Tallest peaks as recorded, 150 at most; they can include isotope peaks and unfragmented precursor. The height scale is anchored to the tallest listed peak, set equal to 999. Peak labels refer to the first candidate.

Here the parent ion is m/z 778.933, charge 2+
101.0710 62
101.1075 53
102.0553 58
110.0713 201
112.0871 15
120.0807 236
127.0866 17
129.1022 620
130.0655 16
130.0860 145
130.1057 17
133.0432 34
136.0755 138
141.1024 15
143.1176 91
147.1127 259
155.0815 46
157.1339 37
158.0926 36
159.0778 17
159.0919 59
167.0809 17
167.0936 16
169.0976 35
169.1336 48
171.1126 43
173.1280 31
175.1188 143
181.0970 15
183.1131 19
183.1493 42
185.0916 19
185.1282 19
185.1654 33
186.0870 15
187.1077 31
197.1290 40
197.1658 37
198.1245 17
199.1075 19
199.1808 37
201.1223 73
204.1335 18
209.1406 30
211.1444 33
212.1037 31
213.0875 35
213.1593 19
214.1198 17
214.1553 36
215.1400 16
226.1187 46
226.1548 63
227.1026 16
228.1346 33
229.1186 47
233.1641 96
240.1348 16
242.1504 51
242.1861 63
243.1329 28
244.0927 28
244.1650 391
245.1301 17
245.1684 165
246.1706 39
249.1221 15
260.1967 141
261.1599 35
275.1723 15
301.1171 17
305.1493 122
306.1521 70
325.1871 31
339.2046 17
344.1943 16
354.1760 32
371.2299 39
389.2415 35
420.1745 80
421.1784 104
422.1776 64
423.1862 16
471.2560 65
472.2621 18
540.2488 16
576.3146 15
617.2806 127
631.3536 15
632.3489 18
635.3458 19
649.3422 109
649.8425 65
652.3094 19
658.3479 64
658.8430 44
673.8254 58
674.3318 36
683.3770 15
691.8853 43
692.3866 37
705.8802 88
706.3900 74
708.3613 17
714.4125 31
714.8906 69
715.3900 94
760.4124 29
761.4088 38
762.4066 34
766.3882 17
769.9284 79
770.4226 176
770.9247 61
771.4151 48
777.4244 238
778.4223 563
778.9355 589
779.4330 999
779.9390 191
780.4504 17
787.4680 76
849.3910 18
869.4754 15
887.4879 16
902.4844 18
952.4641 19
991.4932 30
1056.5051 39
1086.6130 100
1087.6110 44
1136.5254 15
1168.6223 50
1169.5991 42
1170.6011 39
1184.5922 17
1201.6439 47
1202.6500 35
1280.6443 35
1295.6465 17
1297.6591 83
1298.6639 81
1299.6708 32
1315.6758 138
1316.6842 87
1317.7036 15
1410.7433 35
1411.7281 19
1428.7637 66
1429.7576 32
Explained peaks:
m/z 101.1075: a1+
m/z 102.0553: immonium E
m/z 112.0871: immonium R-NH3
m/z 129.1022: y1-H2O+
m/z 130.0860: y1-NH3+
m/z 130.1057: y1-H2O+ iso1
m/z 147.1127: y1+
m/z 242.1861: b2+
m/z 260.1967: y2+
m/z 339.2046: b3-NH3+
m/z 371.2299: y3-H2O+
m/z 389.2415: y3+
m/z 471.2560: b4+
m/z 472.2621: b4+ iso1
m/z 576.3146: b10-NH3++
m/z 631.3536: y5+
m/z 649.3422: b11++
m/z 649.8425: b11++ iso1
m/z 658.3479: y11++
m/z 705.8802: b12++
m/z 714.8906: y12++
m/z 715.3900: y12++ iso1
m/z 769.9284: p-H2O++
m/z 770.4226: p-NH3++
m/z 770.9247: p-NH3++ iso1
m/z 778.9355: p++
m/z 779.4330: p++ iso1
m/z 779.9390: p++ iso2
m/z 787.4680: y6+
m/z 902.4844: y7+
m/z 1086.6130: y9+
m/z 1087.6110: y9+ iso1
m/z 1168.6223: b10+
m/z 1184.5922: y10-NH3+
m/z 1201.6439: y10+
m/z 1202.6500: y10+ iso1
m/z 1280.6443: b11-NH3+
m/z 1297.6591: b11+
m/z 1298.6639: b11+ iso1
m/z 1299.6708: b11+ iso2
m/z 1315.6758: y11+
m/z 1316.6842: y11+ iso1
m/z 1410.7433: b12+
m/z 1411.7281: y12-NH3+
m/z 1428.7637: y12+
m/z 1429.7576: y12+ iso1
Candidates:
1) KLNDALDRLEELK [firm, 99%]
Mods: none
Theoretical neutral mass: 1555.8570 Da
Matched intensity: 49%
Cleavages seen: 10 of 12
From protein: Microtubule-actin cross-linking factor 1, isoforms 6/7 (MACF1, O94854)
Position in protein: 3136-3148
Taxon: Homo sapiens

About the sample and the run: In terms of species, the sample is from Homo sapiens. Recorded for this sample: run type: fraction series; strain: MHCC97H; material: cells; health: hepatocellular carcinoma; method: Q Exactive, data-dependent LC-MS/MS. Fragment ions were generated by HCD.